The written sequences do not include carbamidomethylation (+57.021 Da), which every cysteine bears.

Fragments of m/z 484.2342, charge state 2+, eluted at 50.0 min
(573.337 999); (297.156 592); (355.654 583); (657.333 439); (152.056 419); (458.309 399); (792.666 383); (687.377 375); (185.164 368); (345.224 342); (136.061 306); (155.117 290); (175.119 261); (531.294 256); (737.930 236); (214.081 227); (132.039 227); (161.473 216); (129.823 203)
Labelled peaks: y1 (175.12), y3 (345.22), y4 (458.31), y5 (573.34), y6 (687.38), b3-H3PO4 (297.16)
Rank 1: S[Phospho]LNDLGLR [secure, 99%]
Modified residues: phosphorylation on S1 | Formula: C37H67N12O16P | Mass error: +0.3 ppm | Backbone bonds with an ion: 5 of 7 | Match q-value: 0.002 | From protein: Cordon-bleu protein-like 1 (COBLL1, Q53SF7) | Location: 204-211 | Taxon: Homo sapiens | Residues the ladder does not order: S1-L2, G6-L7

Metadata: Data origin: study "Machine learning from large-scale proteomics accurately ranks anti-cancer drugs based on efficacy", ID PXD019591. The specimen is from Homo sapiens. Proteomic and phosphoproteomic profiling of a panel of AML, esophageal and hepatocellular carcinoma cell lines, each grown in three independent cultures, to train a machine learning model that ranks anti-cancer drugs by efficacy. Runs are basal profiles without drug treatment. Experimental condition: material: cancer cell line. Proteolysis: trypsin. The data come from Q Exactive Plus.